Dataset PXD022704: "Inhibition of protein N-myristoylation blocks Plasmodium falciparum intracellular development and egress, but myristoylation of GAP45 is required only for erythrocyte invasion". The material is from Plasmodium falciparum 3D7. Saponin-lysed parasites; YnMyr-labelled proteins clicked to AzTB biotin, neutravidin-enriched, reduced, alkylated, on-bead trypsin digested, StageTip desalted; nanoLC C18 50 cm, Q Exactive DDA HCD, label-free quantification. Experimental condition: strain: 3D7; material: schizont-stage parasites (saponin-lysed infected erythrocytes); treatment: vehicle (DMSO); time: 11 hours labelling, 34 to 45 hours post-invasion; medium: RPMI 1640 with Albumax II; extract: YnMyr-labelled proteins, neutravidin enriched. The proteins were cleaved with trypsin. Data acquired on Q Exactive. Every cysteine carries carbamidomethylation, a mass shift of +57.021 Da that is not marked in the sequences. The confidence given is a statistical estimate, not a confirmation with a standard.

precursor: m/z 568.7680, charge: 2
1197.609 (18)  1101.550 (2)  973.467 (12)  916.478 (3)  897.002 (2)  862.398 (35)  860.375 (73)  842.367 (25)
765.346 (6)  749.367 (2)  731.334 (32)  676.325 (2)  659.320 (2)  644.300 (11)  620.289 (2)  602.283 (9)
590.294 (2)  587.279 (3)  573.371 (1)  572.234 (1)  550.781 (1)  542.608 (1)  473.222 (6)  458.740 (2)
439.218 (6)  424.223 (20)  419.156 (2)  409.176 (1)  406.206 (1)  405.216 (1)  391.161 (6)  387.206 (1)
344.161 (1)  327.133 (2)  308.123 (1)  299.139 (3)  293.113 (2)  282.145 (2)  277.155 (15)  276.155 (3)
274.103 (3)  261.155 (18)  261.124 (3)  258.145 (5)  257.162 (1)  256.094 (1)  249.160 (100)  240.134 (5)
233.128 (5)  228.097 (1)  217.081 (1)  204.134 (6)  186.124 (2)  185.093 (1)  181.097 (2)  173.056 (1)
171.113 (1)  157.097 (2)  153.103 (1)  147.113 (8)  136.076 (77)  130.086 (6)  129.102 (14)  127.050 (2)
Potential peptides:
#1 YIESGYYGGK (99%)
Calculated monoisotopic mass: 1135.5186 Da | Error: +2.5 ppm | Backbone bonds with an ion: 9 of 9 | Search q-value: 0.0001
Peak labels:
mz,ion
147.113,y1
204.134,y2
261.155,y3
424.223,y4
587.279,y5
644.300,y6
731.334,y7
860.375,y8
973.467,y9
277.155,b2
129.102,y1-H2O
130.086,y1-NH3
186.124,y2-H2O
406.206,y4-H2O
842.367,y8-H2O
249.160,a2
217.081,internal-ES
256.094,internal-ESG-H2O
274.103,internal-ESG
299.139,internal-YY-CO
308.123,internal-SGY
327.133,internal-YY
136.076,imm(Y)
Apparently also in the isolation window: EKFPSSPPTTPPSPAKTDEQK (4+), giving b2 258.145, b3 405.216, y5 620.289, b6 676.325, y8 916.478, y11 1197.609